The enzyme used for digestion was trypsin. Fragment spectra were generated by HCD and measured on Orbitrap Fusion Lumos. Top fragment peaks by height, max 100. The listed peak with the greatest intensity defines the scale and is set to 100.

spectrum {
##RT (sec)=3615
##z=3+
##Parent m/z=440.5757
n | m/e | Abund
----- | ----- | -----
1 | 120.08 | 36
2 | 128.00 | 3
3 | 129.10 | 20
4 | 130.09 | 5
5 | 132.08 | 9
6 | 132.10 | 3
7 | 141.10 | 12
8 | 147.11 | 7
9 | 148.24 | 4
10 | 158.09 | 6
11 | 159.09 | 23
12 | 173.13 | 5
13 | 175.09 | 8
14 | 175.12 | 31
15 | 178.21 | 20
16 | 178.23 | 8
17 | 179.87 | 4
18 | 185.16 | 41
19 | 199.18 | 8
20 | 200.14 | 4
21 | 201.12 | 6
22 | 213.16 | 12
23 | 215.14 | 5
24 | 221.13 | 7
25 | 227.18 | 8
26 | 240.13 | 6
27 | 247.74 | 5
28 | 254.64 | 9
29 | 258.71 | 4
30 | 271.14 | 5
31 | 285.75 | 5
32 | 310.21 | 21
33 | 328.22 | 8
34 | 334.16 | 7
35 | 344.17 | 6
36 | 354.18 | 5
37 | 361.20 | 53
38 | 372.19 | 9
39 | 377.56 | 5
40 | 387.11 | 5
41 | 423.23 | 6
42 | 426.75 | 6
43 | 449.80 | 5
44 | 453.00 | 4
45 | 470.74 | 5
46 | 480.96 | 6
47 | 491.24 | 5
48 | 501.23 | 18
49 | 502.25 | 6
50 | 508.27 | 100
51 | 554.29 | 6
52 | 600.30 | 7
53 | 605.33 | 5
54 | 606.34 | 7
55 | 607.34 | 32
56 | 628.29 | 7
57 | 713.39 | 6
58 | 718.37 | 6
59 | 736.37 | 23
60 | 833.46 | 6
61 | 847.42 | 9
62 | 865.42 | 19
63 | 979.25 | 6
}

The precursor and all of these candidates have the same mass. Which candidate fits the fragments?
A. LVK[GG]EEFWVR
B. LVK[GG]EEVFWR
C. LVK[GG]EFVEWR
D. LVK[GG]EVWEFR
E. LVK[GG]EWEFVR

Pick B, LVK[GG]EEVFWR. The number of matched b and y ions is 7 for A, 10 for B, 6 for C, 5 for D and 5 for E.

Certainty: firm, 99%
Labelled peaks: 175.12 = y(1) | 361.20 = y(2) | 508.27 = y(3) | 254.64 = y(3)²⁺ | 607.34 = y(4) | 736.37 = y(5) | 865.42 = y(6) | 554.29 = y(7)²⁺ | 213.16 = b(2) | 713.39 = b(5) | 158.09 = y(1)-NH3 | 344.17 = y(2)-NH3 | 491.24 = y(3)-NH3 | 718.37 = y(5)-H2O | 847.42 = y(6)-H2O | 185.16 = a(2) | 334.16 = int. FW | 354.18 = int. K[GG]E-H2O | 372.19 = int. K[GG]E | 501.23 = int. K[GG]EE | 600.30 = int. VK[GG]EE | 120.08 = immonium F | 159.09 = immonium W